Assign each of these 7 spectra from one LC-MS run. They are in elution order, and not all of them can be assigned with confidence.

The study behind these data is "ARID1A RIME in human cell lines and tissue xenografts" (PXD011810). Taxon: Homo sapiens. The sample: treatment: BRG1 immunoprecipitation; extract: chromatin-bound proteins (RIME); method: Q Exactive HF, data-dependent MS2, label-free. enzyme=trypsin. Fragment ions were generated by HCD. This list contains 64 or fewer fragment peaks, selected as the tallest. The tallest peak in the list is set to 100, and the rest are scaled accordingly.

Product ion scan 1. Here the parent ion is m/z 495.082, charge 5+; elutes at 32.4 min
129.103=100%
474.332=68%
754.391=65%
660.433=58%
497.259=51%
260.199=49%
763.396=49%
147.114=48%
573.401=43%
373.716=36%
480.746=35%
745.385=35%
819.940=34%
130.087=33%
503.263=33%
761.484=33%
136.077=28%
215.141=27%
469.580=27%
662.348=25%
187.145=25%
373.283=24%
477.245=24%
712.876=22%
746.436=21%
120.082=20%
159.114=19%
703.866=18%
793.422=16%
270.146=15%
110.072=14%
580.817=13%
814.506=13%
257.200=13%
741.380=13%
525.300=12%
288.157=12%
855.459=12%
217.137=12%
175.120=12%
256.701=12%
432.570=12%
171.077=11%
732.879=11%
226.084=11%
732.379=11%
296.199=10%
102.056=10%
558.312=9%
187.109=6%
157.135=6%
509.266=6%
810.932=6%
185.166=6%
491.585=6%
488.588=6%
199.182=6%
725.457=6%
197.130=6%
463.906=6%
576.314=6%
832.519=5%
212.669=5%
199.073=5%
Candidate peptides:
* KKIVASSHDHGYTTLATSVTLLK via the M+1 peak	0.99
Monoisotopic mass: 2469.3591 Da
Peak assignments: H immonium at 110.072, b2(2+) at 129.103, y1-17 at 130.087, Y immonium at 136.077, y1 at 147.114, int SV-28 at 159.114, int SV at 187.109, y3(2+) at 187.145, int TL-18 at 197.130, int TL at 215.141, b2 at 257.200, y2 at 260.199, int TSV-18 at 270.146, int TSV at 288.157, y3 at 373.283, y4 at 474.332, b14(3+) at 509.266, y5 at 573.401, b11(2+) at 580.817, y6 at 660.433, b12(2+) at 662.348, b13-18(2+) at 703.866, b13(2+) at 712.876, b14-18(2+) at 754.391, y7 at 761.484, b14(2+) at 763.396, b15-18(2+) at 810.932, y8-18 at 814.506, b15(2+) at 819.940, y8 at 832.519, b16(2+) at 855.459

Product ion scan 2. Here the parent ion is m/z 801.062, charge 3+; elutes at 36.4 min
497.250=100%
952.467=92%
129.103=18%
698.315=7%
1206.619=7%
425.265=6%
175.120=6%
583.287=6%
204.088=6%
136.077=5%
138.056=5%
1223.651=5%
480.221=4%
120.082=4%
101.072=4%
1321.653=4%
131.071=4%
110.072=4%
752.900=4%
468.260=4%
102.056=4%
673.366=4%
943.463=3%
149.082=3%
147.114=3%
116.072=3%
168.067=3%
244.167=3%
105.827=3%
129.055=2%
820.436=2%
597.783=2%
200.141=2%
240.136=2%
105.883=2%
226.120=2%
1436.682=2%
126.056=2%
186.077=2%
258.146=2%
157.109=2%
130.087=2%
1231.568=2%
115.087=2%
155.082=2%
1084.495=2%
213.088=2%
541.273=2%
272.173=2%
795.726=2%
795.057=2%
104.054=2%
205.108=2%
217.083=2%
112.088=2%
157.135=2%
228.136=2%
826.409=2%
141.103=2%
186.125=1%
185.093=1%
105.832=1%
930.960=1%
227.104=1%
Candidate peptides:
* RGAPDPRVDDDSLGEFPVTNSR via the M+1 peak	0.90
Monoisotopic mass: 2399.1466 Da
Peak assignments: E immonium at 102.056, R-17 immonium at 112.088, F immonium at 120.082, y1-18 at 157.109, y1 at 175.120, int PD-28 at 185.093, int PD at 213.088, int GAP at 226.120, int SLG-18 at 240.136, int SLG at 258.146, int DPRV at 468.260, b5-17 at 480.221, b5 at 497.250, int PRVDD at 583.287, b11(2+) at 597.783, y6 at 673.366, int PRVDDD at 698.315, precursor-17(3+) at 795.057, y7 at 820.436, y17-18(2+) at 943.463, y17(2+) at 952.467, y11 at 1206.619, y12 at 1321.653, y13 at 1436.682

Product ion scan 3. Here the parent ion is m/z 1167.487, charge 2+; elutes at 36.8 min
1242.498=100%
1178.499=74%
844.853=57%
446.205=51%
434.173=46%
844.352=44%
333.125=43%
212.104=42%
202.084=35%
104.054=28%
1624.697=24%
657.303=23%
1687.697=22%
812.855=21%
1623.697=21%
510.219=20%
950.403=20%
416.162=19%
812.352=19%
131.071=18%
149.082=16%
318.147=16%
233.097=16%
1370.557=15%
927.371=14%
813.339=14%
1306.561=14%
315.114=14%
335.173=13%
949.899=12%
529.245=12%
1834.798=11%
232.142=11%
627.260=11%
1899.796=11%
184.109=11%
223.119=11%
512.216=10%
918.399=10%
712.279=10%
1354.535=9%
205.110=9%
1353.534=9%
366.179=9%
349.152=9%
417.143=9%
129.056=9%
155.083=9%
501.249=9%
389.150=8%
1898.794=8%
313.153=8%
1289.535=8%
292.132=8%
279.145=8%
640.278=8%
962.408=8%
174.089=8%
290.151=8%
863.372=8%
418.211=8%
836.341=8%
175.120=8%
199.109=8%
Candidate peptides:
* NSMTPNPGYQPSMNTSDMM(+15.99)GR via the M+2 peak	0.55
* NSMTPNPGYQPSMNTSDM(+15.99)MGR via the M+2 peak	0.45
Peak assignments (best match): M immonium at 104.054, int PG at 155.083, a2 at 174.089, y1 at 175.120, int PN-28 at 184.109, int TP at 199.109, b2 at 202.084, int PN at 212.104, y2 at 232.142, int MT at 233.097, int YQ at 292.132, int TPN at 313.153, b3-18 at 315.114, int PGY at 318.147, b3 at 333.125, int GYQ at 349.152, int PNPG at 366.179, b4-18 at 416.162, b4-17 at 417.143, b4 at 434.173, int PGYQ at 446.205, y4 at 510.219, int PNPGY at 529.245, b6-18 at 627.260, int PNPGYQ at 657.303, y6 at 712.279, y15-64(2+) at 812.352, y15-64(2+) 13C at 812.855, y15(2+) at 844.352, y15(2+) 13C at 844.853, y8-64 at 863.372, y8 at 927.371, y17(2+) at 949.899, y17(2+) 13C at 950.403, b9 at 962.408, y11-64 at 1178.499, y11 at 1242.498, y12-64 at 1306.561, y12-17 at 1353.534, y12-17 13C at 1354.535, y12 at 1370.557, y15-64 at 1623.697, y15-64 13C at 1624.697, y15 at 1687.697, y17-64 at 1834.798, y17 at 1898.794, y17 13C at 1899.796

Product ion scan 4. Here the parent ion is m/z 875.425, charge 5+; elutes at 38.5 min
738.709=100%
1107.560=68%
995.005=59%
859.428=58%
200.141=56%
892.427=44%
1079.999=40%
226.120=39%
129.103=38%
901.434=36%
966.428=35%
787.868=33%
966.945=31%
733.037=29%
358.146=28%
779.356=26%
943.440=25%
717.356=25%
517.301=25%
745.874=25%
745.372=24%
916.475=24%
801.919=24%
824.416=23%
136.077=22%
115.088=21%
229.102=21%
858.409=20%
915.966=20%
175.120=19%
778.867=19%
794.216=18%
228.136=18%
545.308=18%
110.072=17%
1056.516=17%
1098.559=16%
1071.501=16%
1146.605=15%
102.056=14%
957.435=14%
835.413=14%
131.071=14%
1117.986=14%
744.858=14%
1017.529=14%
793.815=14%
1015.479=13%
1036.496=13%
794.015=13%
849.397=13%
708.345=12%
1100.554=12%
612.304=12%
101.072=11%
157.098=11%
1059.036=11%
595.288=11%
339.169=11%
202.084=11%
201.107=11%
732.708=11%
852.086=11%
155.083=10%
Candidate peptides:
* NIPNHKTSNHVGN(+0.98)GEISPMEPQGTLDITQQDTAKGDQLER via the M+2 peak	0.60
* NIPNHKTSN(+0.98)HVGNGEISPMEPQGTLDITQQDTAKGDQLER via the M+2 peak	0.10
* NIPN(+0.98)HKTSNHVGNGEISPMEPQGTLDITQQDTAKGDQLER via the M+2 peak	0.10
* NIPNHKTSNHVGNGEISPMEPQGTLDITQQDTAKGDQLER via the M+3 peak	0.05
Peak assignments (best match): Q immonium at 101.072, E immonium at 102.056, H immonium at 110.072, int VG-28 at 129.103, int VG at 157.098, y1 at 175.120, a2 at 200.141, int PM-28 at 201.107, int SN at 202.084, int PQ at 226.120, b2 at 228.136, int PM at 229.102, int PME at 358.146, y4 at 545.308, int PQGTLD at 612.304, y6 at 717.356, y20(3+) at 738.709, y13(2+) at 745.372, y13(2+) 13C at 745.874, y14(2+) at 801.919, y15(2+) at 859.428, b17-17(2+) at 892.427, y16(2+) at 915.966, y16(2+) 13C at 916.475, y18(2+) at 995.005, y19(2+) at 1059.036, y20-18(2+) at 1098.559, y20(2+) at 1107.560

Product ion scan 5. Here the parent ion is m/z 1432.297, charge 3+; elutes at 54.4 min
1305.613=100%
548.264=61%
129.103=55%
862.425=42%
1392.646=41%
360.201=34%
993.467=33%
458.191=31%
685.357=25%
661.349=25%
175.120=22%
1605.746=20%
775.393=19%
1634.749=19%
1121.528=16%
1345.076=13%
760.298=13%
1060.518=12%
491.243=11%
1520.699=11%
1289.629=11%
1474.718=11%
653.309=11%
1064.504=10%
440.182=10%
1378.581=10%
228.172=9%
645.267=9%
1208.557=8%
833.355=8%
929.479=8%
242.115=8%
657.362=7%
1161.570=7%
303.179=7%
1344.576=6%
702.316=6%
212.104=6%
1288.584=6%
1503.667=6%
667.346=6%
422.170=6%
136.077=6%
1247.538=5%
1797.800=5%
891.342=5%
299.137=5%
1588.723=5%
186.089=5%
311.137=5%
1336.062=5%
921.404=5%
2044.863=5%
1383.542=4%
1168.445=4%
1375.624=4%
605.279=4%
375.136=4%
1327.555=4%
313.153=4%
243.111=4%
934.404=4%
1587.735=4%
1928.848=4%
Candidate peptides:
* KVPGSSEPFMTQGQMPNSSMQDMYNQSPSGAMSNLGMGQR via the M+2 peak	0.45
* KVPGSSEPFMTQGQMPN(+0.98)SSMQDMYNQSPSGAMSNLGMGQR via the M+1 peak	0.40
* KVPGSSEPFMTQGQMPNSSMQ(+0.98)DMYNQSPSGAMSNLGMGQR via the M+1 peak	0.10
Peak assignments (best match): Y immonium at 136.077, y1 at 175.120, int QG at 186.089, int PN at 212.104, b2 at 228.172, int PGS at 242.115, int NQ at 243.111, int PNS at 299.137, y2 at 303.179, int QSP at 313.153, y3 at 360.201, int MQD at 375.136, int PGSSE at 458.191, y4 at 491.243, y5 at 548.264, int PFMTQ at 605.279, int PNSSMQ at 645.267, y13(2+) at 653.309, a7 at 657.362, y6 at 661.349, b7-18 at 667.346, b7 at 685.357, y7 at 775.393, y8 at 862.425, b9 at 929.479, y9 at 993.467, b10 at 1060.518, y10 at 1064.504, y11 at 1121.528, b11 at 1161.570, y12 at 1208.557, y13-17 at 1288.584, b12 at 1289.629, y13 at 1305.613, y25-17(2+) at 1336.062, y25(2+) at 1344.576, y25(2+) 13C at 1345.076, y14-17 at 1375.624, b25-17(2+) at 1378.581, y14 at 1392.646, b14 at 1474.718, y15-17 at 1503.667, y15 at 1520.699, b15-18 at 1587.735, b15-17 at 1588.723, b15 at 1605.746, y16 at 1634.749, y17 at 1797.800, y18 at 1928.848

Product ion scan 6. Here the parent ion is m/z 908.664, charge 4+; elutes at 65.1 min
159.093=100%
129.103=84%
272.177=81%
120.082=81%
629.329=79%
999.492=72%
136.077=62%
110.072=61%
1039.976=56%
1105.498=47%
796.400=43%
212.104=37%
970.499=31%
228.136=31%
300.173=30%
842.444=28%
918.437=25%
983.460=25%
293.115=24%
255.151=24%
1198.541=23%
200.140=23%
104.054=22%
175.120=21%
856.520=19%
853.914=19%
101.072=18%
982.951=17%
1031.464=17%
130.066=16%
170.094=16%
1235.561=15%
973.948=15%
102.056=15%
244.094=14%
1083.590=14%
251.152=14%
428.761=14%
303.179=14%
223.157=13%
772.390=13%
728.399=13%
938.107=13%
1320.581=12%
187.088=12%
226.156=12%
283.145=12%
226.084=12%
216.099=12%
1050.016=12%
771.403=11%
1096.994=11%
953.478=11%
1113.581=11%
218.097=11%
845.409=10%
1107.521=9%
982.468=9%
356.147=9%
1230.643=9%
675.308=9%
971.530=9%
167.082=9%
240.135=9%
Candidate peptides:
* WILDTDTFNEWMNEEDYEVNDDKNPVSRR via the M+1 peak	0.70
* WILDTDTFN(+0.98)EWMNEEDYEVNDDKNPVSRR	0.20
Peak assignments (best match): E immonium at 102.056, M immonium at 104.054, F immonium at 120.082, Y immonium at 136.077, W immonium at 159.093, y1 at 175.120, int NP at 212.104, int NE-28 at 216.099, int NE-18 at 226.084, int NE at 244.094, a2 at 272.177, int YE at 293.115, b2 at 300.173, y7(2+) at 428.761, b5 at 629.329, y13(2+) at 796.400, b7 at 845.409, y14(2+) at 853.914, y7 at 856.520, y15(2+) at 918.437, y16-18(2+) at 973.948, y16(2+) at 982.951, y16(2+) 13C at 983.460, y17-17(2+) at 1031.464, y17(2+) at 1039.976, y18-17(2+) at 1096.994, y18(2+) at 1105.498, y19(2+) at 1198.541, b10 at 1235.561

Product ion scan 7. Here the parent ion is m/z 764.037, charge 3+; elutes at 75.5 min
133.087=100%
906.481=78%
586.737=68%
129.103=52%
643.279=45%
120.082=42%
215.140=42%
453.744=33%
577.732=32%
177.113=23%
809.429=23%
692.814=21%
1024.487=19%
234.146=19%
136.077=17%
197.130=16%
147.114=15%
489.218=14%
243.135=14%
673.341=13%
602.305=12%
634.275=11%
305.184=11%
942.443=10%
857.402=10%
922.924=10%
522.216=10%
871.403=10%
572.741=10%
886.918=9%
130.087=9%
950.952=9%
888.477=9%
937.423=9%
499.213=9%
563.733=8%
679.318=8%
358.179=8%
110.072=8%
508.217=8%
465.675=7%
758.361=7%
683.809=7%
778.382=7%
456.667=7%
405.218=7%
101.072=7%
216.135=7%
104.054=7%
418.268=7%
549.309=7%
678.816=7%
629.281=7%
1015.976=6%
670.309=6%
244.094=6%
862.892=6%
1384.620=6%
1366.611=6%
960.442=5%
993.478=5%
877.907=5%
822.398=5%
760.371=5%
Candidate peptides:
* ELFQEMNIELVPPYMIASK with a calcium ion in place of two protons (+37.947 Da); the site is not settled	0.90
Peak assignments: Q immonium at 101.072, M immonium at 104.054, F immonium at 120.082, y1-18 at 129.103, y1-17 at 130.087, Y immonium at 136.077, y1 at 147.114, int VP at 197.130, a2 at 215.140, y2-18 at 216.135, y2 at 234.146, b2 at 243.135, y3 at 305.184, int PPY at 358.179, y7(2+) at 405.218, y4 at 418.268, y8(2+) at 453.744, int PPYM at 489.218, y5 at 549.309, int PPYMI at 602.305, int PPYMIA at 673.341, precursor-17(3+) at 758.361, y7 at 809.429, y15(2+) at 886.918, y8-18 at 888.477, y8 at 906.481, y16-17(2+) at 942.443, y16(2+) at 950.952, y17-17(2+) at 1015.976, y17(2+) at 1024.487, b11-18 at 1366.611, b11 at 1384.620